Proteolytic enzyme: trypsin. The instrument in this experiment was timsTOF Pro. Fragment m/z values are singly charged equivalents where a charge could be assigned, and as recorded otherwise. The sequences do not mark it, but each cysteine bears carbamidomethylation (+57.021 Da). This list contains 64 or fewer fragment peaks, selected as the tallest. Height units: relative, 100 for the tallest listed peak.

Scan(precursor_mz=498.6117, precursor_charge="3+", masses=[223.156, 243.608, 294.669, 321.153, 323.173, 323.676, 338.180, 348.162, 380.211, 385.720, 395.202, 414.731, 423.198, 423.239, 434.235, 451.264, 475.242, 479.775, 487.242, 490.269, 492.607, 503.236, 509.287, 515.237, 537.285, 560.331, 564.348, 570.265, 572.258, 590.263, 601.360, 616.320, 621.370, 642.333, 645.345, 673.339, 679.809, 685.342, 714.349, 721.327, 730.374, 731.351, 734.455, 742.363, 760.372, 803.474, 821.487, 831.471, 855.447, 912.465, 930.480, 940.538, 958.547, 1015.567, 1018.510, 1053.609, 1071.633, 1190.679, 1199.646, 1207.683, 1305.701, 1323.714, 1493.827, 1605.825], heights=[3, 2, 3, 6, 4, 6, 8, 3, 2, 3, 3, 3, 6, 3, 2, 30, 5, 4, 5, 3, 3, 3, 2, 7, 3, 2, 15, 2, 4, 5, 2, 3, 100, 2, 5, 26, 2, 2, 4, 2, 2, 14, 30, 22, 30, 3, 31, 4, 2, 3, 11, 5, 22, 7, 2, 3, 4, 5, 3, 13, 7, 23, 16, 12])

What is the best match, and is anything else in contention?
GLDHLHSLGIIYR
ID confidence: very high, 99%

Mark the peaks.
321.153 (y2-NH3), 338.180 (y2), 395.202 (a4), 423.198 (b4), 434.235 (y3-NH3), 451.264 (y3), 475.242 (HLHS internal), 479.775 (y8^2), 492.607 (precursor-H2O^3), 503.236 (DHLH internal), 564.348 (y4), 621.370 (y5), 645.345 (a6), 673.339 (b6), 734.455 (y6), 742.363 (b7-H2O), 760.372 (b7), 803.474 (y7-H2O), 821.487 (y7), 855.447 (b8-H2O), 912.465 (b9-H2O), 930.480 (b9), 940.538 (y8-H2O), 958.547 (y8), 1053.609 (y9-H2O), 1071.633 (y9), 1190.679 (y10-H2O), 1305.701 (y11-H2O), 1323.714 (y11), 1493.827 (precursor)

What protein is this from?
Ribosomal protein S6 kinase alpha-1 (Rps6ka1, P18653), residues 174 to 186.